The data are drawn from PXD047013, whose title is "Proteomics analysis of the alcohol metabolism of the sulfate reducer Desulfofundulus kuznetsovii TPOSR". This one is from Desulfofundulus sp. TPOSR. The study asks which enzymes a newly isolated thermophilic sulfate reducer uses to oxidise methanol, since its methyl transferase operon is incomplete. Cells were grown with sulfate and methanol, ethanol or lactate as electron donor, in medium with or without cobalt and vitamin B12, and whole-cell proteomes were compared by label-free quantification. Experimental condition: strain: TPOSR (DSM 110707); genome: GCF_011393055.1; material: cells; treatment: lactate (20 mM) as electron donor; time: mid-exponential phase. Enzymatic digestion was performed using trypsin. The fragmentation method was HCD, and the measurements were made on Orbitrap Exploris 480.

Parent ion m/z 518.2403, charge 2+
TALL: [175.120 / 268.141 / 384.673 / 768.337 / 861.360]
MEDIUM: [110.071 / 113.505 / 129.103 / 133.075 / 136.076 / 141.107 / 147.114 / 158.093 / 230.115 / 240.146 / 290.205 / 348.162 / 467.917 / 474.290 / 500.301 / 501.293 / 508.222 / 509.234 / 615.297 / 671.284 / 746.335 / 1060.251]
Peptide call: (-18.01)-ERPYSMDR
ID confidence: fair
Marked peaks: 768.34 -> y6 | 175.12 -> y1 | 268.14 -> b2 | 861.36 -> b7 | 384.67 -> y6(2+) | 508.22 -> y4 | 240.15 -> a2 | 671.28 -> y5 | 746.34 -> b6 | 615.30 -> b5 | 136.08 -> immonium Y | 509.23 -> p-H2O(2+) | 158.09 -> y1-NH3